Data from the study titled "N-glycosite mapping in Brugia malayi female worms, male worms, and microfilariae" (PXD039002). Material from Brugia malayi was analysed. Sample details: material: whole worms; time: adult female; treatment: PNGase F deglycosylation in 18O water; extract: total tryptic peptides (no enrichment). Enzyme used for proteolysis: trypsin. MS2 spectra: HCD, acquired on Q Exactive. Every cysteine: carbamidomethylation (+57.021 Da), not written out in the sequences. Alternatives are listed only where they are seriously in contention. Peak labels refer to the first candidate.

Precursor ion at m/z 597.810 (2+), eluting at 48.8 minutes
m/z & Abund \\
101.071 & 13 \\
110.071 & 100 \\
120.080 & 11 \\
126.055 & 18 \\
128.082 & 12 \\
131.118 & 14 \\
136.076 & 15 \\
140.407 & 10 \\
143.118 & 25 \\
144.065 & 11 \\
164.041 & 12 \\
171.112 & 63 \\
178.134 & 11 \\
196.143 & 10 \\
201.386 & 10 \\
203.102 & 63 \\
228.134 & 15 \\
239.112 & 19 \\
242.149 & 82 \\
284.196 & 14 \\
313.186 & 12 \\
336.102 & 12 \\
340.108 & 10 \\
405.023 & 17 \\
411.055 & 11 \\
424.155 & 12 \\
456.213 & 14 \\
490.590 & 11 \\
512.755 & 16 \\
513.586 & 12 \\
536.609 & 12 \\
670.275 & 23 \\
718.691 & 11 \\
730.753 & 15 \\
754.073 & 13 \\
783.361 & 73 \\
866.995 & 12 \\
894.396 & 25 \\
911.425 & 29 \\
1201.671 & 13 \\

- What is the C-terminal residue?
  Serine, symbol S.

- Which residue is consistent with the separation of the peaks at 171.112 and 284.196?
  Peak-to-peak difference 113.084; matches leucine or isoleucine (L/I), residue mass 113.084.

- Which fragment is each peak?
  y2+ = 203.10, y6+ = 670.28, y7+ = 783.36, y8+ = 911.43, y8++ = 456.21, y9++ = 512.76, b2+ = 171.11, b3+ = 284.20, y8-NH3+ = 894.40, a2+ = 143.12, internal LN = 228.13, internal TH = 239.11, internal IQ = 242.15, internal AIQ = 313.19, imm. Q = 101.07, imm. H = 110.07

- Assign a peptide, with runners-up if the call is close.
  VAIQLNDTHPS
Assignment confidence: confident, 99%
Other contenders: n/a